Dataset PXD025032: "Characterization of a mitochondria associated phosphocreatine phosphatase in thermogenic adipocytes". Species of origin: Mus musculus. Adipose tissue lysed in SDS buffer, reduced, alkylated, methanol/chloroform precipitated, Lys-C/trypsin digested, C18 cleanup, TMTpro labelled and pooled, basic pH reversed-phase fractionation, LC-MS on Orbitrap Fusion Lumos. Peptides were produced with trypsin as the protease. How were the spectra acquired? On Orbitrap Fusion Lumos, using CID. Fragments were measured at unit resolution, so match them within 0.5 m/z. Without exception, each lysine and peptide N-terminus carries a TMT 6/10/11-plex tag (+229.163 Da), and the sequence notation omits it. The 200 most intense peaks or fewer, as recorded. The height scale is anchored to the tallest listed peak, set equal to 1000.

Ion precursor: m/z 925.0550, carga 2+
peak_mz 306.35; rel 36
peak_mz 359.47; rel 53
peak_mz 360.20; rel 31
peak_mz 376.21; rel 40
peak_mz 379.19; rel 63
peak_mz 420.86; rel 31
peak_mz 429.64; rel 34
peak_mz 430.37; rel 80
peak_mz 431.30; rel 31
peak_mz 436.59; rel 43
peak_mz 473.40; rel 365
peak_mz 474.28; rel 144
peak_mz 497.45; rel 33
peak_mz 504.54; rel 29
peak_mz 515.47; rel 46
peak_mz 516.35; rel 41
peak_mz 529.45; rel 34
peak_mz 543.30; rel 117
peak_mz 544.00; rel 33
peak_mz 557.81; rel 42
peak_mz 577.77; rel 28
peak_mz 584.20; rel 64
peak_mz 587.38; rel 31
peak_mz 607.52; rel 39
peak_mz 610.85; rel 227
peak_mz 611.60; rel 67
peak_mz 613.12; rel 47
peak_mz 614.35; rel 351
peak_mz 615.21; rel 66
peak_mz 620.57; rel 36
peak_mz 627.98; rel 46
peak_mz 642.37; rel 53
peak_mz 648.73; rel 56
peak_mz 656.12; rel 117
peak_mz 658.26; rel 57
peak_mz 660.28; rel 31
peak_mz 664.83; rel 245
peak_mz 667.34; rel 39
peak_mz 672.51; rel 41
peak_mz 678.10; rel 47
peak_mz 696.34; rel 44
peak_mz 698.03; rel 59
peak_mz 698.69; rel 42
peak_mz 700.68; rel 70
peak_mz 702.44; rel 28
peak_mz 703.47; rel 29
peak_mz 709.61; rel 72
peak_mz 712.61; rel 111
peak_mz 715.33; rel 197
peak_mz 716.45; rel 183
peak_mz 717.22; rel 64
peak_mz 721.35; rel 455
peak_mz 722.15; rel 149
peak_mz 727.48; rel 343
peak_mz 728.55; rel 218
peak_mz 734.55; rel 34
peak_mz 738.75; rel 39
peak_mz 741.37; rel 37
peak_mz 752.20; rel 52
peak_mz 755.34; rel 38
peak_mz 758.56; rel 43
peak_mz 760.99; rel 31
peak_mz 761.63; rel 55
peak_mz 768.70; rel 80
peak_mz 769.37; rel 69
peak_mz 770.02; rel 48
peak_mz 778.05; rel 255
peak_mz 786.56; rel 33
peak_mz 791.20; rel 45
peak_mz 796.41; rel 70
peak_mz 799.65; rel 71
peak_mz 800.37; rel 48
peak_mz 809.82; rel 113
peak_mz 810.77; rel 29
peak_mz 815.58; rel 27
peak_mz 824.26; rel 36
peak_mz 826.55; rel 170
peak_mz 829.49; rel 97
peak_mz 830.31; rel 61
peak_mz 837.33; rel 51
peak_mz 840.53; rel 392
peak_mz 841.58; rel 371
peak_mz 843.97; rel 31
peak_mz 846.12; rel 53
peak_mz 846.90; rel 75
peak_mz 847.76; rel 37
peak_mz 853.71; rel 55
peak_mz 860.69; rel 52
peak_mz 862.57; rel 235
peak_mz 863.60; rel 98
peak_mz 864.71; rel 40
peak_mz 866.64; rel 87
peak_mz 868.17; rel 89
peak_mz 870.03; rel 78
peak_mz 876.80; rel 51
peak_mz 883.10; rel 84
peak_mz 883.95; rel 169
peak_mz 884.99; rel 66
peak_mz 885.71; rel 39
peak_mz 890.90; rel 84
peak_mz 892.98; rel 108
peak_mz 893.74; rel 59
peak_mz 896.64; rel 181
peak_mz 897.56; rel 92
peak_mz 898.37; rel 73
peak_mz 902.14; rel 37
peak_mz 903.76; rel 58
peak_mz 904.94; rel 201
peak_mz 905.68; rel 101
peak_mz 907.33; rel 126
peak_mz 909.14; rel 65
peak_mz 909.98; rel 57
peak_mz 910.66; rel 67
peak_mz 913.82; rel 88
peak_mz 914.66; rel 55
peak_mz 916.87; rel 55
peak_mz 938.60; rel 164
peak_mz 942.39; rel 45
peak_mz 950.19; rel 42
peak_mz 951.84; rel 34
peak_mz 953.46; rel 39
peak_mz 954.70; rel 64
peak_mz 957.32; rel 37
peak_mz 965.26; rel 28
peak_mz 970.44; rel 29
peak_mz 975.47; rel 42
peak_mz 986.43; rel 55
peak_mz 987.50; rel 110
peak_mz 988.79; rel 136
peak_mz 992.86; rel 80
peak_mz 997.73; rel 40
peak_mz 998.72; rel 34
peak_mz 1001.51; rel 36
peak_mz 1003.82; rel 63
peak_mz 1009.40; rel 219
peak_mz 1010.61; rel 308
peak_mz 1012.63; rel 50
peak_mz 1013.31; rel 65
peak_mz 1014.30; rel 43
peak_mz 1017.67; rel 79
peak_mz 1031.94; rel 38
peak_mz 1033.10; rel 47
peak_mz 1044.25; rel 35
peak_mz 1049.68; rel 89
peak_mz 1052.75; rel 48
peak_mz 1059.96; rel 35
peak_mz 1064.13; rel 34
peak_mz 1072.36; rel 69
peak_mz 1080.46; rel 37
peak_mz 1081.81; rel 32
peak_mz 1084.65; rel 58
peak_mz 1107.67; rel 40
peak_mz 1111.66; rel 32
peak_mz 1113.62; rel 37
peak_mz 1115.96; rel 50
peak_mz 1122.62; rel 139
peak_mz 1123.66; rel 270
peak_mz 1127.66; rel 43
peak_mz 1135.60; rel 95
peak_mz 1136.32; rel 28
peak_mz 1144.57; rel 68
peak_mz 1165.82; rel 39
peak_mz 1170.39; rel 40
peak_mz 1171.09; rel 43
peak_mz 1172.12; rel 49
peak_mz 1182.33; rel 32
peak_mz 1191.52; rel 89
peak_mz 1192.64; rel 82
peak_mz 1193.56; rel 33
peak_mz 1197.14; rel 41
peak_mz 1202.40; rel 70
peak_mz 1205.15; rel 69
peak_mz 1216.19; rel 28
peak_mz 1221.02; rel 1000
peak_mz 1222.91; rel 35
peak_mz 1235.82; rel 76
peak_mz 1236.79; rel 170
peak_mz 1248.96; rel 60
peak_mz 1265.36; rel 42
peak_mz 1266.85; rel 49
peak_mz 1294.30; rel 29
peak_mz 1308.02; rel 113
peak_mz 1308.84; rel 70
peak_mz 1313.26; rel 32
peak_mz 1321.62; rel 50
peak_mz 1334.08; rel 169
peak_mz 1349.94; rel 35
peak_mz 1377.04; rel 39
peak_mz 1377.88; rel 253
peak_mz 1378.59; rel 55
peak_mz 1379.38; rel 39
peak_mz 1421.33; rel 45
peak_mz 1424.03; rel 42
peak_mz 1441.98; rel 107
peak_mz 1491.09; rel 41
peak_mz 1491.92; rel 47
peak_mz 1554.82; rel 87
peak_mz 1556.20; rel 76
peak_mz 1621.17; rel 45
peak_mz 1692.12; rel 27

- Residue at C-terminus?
  It is lysine (K).

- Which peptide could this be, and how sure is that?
  EALAIIFFGGQPK
P(correct): 0.99
Close rivals: n/a

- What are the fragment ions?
  y1 at 376.21, b2 at 430.37, b2 isotope at 431.30, y2 at 473.40, y2 isotope at 474.28, b3 at 543.30, b4 at 614.35, b4 isotope at 615.21, y5 at 715.33, b5 at 727.48, b6 at 840.53, y6 at 862.57, y6 isotope at 863.60, b7 at 987.50, y7 at 1009.40, y8 at 1122.62, b9 at 1191.52, b9 isotope at 1192.64, y9 at 1235.82

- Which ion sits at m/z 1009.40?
  The signal at m/z 1009.40 is annotated y7: the last 7 residues (FFGGQPK), charge 1+.

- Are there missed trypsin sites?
  No site was missed.